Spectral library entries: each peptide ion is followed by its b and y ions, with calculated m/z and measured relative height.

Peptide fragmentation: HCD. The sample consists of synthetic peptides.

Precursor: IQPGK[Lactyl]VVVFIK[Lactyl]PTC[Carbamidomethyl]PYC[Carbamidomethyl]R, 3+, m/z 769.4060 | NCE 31
175.119 465 y1
242.150 999 b2
298.674 170 b5(2+)
339.203 296 b3
396.224 123 b4
477.202 35 y7(2+)
677.411 84 b11(2+)
794.477 175 b7
893.545 125 b8
955.997 103 y14(2+)
986.534 130 b16(2+)
1153.513 167 y8
1153.698 303 b10
1266.597 199 y9
1512.734 76 y11

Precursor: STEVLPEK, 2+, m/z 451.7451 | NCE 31
147.113 999 y1
189.087 356 b2
276.155 153 y2
318.130 72 b3
373.208 678 y3
408.229 43 y7(2+)
417.198 206 b4
486.292 181 y4
585.361 211 y5
627.335 8 b6
714.403 391 y6
815.451 38 y7

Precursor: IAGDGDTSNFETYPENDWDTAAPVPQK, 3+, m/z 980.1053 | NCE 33
147.113 119 y1
185.128 40 b2
242.150 43 b3
357.177 52 b4
372.224 999 y3
529.225 70 b6
568.345 247 y5
639.382 116 y6
710.420 111 y7
784.373 94 y14(2+)
811.467 123 y8
831.348 72 b9
926.494 160 y9
978.416 52 b10
1112.573 144 y10
1208.507 69 b12
1227.600 54 y11
1341.643 75 y12
1567.739 133 y14

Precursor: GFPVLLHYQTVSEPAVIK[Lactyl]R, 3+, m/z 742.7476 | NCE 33
175.119 113 y1
205.097 48 b2
302.150 27 b3
375.235 52 y2
378.242 318 y6(2+)
488.319 156 y3
514.302 18 b5
587.388 183 y4
628.345 14 b11(2+)
658.425 183 y5
755.477 999 y6
764.445 24 b7
800.428 54 y13(2+)
856.970 22 y14(2+)
884.520 93 y7
913.512 40 y15(2+)
927.509 32 b8
971.552 426 y8
1011.573 96 y17(2+)
1055.567 32 b9
1070.620 72 y9
1156.615 44 b10
1171.668 86 y10
1255.683 30 b11
1299.727 67 y11
1342.715 17 b12
1462.790 58 y12
1471.758 18 b13
1599.849 29 y13

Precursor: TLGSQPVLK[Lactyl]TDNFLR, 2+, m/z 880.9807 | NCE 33
175.119 111 y1
215.139 154 b2
272.160 78 b3
288.203 21 y2
359.193 35 b4
435.271 16 y3
487.251 23 b5
539.798 7 y8(2+)
549.314 150 b10(2+)
549.314 150 y4
637.859 83 y10(2+)
664.341 44 y5
765.389 188 y6
965.505 208 y7
1078.589 233 y8
1177.658 86 y9
1274.710 999 y10
1402.769 40 y11
1489.801 25 y12
1546.822 85 y13

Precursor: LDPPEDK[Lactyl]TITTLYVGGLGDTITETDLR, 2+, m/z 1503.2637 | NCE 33
175.119 373 y1
288.203 999 y2
504.278 261 y4
734.368 270 y6
867.409 282 b7
948.500 335 y8
968.457 300 b8
1081.541 315 b9
1120.548 363 y10
1347.675 987 y13
1446.722 420 y26(2+)
1446.743 420 y14
1609.807 365 y15

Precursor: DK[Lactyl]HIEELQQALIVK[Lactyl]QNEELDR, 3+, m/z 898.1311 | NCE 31
175.119 572 y1
202.119 54 y3(2+)
290.146 220 y2
316.150 56 b2
331.161 79 y5(2+)
403.230 202 y3
412.693 9 b6(2+)
452.212 93 y7(2+)
469.235 248 b7(2+)
532.273 154 y4
533.264 401 b8(2+)
552.270 376 y8(2+)
566.293 89 b4
597.293 801 b9(2+)
601.804 61 y9(2+)
632.812 999 b10(2+)
661.315 90 y5
689.354 260 b11(2+)
695.336 111 b5
775.358 585 y6
795.430 187 b13(2+)
824.378 485 b6
895.488 21 b14(2+)
903.417 553 y7
937.463 197 b7
959.518 45 b15(2+)
1016.539 34 b16(2+)
1065.521 372 b8
1103.533 911 y8
1120.592 30 y18(2+)
1193.580 145 b9
1202.124 31 b19(2+)
1202.601 962 y9
1264.617 391 b10
1315.685 374 y10
1377.701 110 b11
1428.769 216 y11
1490.785 11 b12
1499.806 38 y12
1589.853 84 b13
1627.865 61 y13

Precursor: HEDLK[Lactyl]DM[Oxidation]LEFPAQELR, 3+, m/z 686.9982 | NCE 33
175.119 147 y1
267.109 63 b2
288.203 134 y2
348.172 37 b5(2+)
357.201 226 y6(2+)
382.136 67 b3
405.685 121 b6(2+)
417.246 56 y3
430.735 23 y7(2+)
479.203 246 b7(2+)
495.220 123 b4
545.304 97 y4
616.341 151 y5
695.336 179 b5
713.394 999 y6
810.363 373 b6
860.462 532 y7
957.398 338 b7
989.505 247 y8
1070.482 130 b8
1102.589 70 y9
1199.525 154 b9
1346.593 32 b10

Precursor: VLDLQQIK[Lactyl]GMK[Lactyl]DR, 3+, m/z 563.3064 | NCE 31
175.119 229 y1
213.160 176 b2
245.635 6 y3(2+)
290.146 84 y2
311.155 47 y4(2+)
328.187 224 b3
339.666 26 y5(2+)
439.724 98 y6(2+)
441.271 81 b4
490.262 170 y3
496.266 14 y7(2+)
560.295 5 y8(2+)
569.329 111 b5
621.302 103 y4
624.324 4 y9(2+)
678.324 999 y5
680.866 4 y10(2+)
697.388 177 b6
757.400 6 b12(2+)
810.472 53 b7
878.440 462 y6
991.524 117 y7
1010.588 9 b8
1067.609 5 b9
1119.583 62 y8
1247.641 5 y9

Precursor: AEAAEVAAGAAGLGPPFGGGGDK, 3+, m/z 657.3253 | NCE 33
147.113 416 y1
201.087 282 b2
262.140 342 y2
272.124 163 b3
343.161 126 b4
367.677 85 y8(2+)
376.183 999 y4
416.203 326 y9(2+)
433.204 149 y5
444.714 57 y10(2+)
490.226 274 y6
642.309 79 b7
713.346 73 b8
734.347 379 y8
770.368 98 b9
831.400 534 y9
841.405 94 b10
888.421 585 y10
1058.526 149 y12

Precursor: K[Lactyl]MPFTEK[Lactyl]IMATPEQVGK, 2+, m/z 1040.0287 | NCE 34
147.113 158 y1
204.134 221 y2
303.203 196 y3
332.164 172 b2
429.217 74 b3
431.261 86 y4
657.357 999 y6
758.404 377 y7
829.441 287 y8
960.482 508 y9
1073.566 358 y10
1273.682 134 y11
1503.772 162 y13
1747.894 68 y15

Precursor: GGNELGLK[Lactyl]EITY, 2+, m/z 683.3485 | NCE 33
115.050 58 b2
182.081 999 y1
229.093 205 b3
283.129 868 y2
358.136 247 b4
471.220 127 b5
641.325 70 b7
970.484 101 b9

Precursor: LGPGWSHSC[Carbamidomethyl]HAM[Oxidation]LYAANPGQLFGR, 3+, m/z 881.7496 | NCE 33
171.113 393 b2
175.119 999 y1
232.140 506 y2
268.166 110 b3
325.187 400 b4
379.209 460 y3
492.293 456 y4
1133.020 319 b21(2+)
1193.606 212 y11

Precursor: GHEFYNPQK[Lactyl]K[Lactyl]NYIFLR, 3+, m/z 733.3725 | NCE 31
175.119 490 y1
195.088 432 b2
236.103 10 b4(2+)
288.203 282 y2
324.130 575 b3
356.213 34 y5(2+)
413.235 4 y6(2+)
423.182 128 b7(2+)
435.271 595 y3
471.199 277 b4
487.212 37 b8(2+)
513.293 124 y7(2+)
548.355 503 y4
587.270 187 b9(2+)
613.351 11 y8(2+)
634.262 383 b5
677.380 22 y9(2+)
687.328 25 b10(2+)
711.419 398 y5
725.906 471 y10(2+)
744.349 44 b11(2+)
748.305 940 b6
782.928 12 y11(2+)
825.462 999 y6
825.881 100 b12(2+)
845.358 74 b7
882.423 17 b13(2+)
973.416 213 b8
1002.515 50 y14(2+)
1012.499 22 b15(2+)
1025.578 804 y7
1173.532 150 b9
1225.694 529 y8
1353.753 37 y9
1373.648 24 b10